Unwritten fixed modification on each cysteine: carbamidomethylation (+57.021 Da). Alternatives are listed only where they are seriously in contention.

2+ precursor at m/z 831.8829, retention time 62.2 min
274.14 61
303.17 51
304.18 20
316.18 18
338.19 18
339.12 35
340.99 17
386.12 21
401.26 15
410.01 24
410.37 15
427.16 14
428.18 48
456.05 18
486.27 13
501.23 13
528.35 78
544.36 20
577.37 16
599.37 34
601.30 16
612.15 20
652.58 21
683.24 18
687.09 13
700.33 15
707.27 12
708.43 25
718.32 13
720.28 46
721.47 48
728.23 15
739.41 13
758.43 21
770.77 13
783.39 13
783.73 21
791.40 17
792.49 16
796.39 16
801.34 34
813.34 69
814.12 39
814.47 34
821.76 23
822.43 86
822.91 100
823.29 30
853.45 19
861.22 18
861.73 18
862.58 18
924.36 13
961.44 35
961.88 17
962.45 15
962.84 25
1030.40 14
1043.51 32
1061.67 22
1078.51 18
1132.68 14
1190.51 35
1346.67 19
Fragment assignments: y3 at 303.17; y5 at 528.35; y6 at 599.37; y8 at 801.34; y8 2+ at 401.26; y10 at 1043.51; y11 at 1190.51; y13 at 1346.67; y14 2+ at 739.41; y8-H2O at 783.39; parent-H2O 2+ at 822.91
Proposed peptide: QGMGVFNQSDAPQAGR
Match confidence: confident
Lower-ranked matches: n/a
Molecular formula: C68H107N23O24S

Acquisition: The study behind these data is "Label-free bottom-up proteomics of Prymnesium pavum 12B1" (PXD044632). The sample was prepared from Prymnesium parvum. Recorded for this sample: strain: 12B1; material: lyophilized cell pellet; extract: tryptic peptides (urea/SDS lysate). Digestion: trypsin. The measurements used Orbitrap Fusion as the mass spectrometer and CID for fragmentation. MS2 resolution: low (0.5 m/z tolerance).